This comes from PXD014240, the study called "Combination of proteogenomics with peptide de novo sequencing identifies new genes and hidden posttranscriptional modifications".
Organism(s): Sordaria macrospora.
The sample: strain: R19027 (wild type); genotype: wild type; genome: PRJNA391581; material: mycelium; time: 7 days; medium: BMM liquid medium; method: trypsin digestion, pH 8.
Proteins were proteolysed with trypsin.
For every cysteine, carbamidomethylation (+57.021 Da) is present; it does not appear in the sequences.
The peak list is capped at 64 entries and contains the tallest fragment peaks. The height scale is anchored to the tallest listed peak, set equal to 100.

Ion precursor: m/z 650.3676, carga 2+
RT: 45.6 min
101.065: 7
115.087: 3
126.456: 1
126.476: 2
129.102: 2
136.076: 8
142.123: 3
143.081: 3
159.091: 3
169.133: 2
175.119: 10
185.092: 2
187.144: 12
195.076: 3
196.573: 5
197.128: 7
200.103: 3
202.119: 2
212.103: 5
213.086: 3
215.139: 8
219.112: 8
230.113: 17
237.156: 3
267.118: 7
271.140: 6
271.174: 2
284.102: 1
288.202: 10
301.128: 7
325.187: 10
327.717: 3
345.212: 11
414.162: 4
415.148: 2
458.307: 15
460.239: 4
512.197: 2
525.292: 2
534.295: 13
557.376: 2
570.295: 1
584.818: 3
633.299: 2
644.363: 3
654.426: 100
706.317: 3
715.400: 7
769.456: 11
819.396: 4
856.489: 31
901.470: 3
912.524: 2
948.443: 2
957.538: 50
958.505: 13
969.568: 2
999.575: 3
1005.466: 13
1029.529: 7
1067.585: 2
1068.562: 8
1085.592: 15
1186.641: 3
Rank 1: ITQTSDPVGILR
Confidence: confident
Calculated mass: 1298.7194 Da
Precursor mass error: +0.9 ppm
Explained intensity: 67%
Backbone bonds with an ion: 10 of 11
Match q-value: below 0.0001
From protein: Phosphatidate phosphatase APP1 catalytic domain-containing protein (SMACR_08329, A0A8S8ZKM2)
Residues the ladder does not order: G9-I10
Peak labels:
101.065: 7 none
115.087: 3 none
126.456: 1 none
126.476: 2 none
129.102: 2 none
136.076: 8 none
142.123: 3 none
143.081: 3 none
159.091: 3 none
169.133: 2 none
175.119: 10 y_1
185.092: 2 internal DP-CO
187.144: 12 a_2
195.076: 3 none
196.573: 5 none
197.128: 7 b_2-H2O
200.103: 3 none
202.119: 2 internal TQ-CO
212.103: 5 internal TQ-H2O
213.086: 3 internal DP
215.139: 8 b_2
219.112: 8 none
230.113: 17 internal TQ
237.156: 3 none
267.118: 7 none
271.140: 6 none
271.174: 2 y_2-NH3
284.102: 1 none
288.202: 10 y_2
301.128: 7 none
325.187: 10 b_3-H2O
327.717: 3 y_6²⁺
345.212: 11 none
414.162: 4 none
415.148: 2 none
458.307: 15 y_4
460.239: 4 none
512.197: 2 none
525.292: 2 none
534.295: 13 y_10-H2O²⁺
557.376: 2 y_5
570.295: 1 none
584.818: 3 y_11-H2O²⁺
633.299: 2 none
644.363: 3 none
654.426: 100 y_6
706.317: 3 none
715.400: 7 none
769.456: 11 y_7
819.396: 4 none
856.489: 31 y_8
901.470: 3 none
912.524: 2 none
948.443: 2 none
957.538: 50 y_9
958.505: 13 none
969.568: 2 none
999.575: 3 none
1005.466: 13 none
1029.529: 7 none
1067.585: 2 y_10-H2O
1068.562: 8 y_10-NH3
1085.592: 15 y_10
1186.641: 3 y_11
Likely interfering peptide: AAQAGWAALDPTK (2+, m/z 650.34): b_2 143.08, b_3 271.14, y_3 345.21, y_4 460.24, y_6 644.36, y_7 715.40, y_8 901.47, y_10 1029.53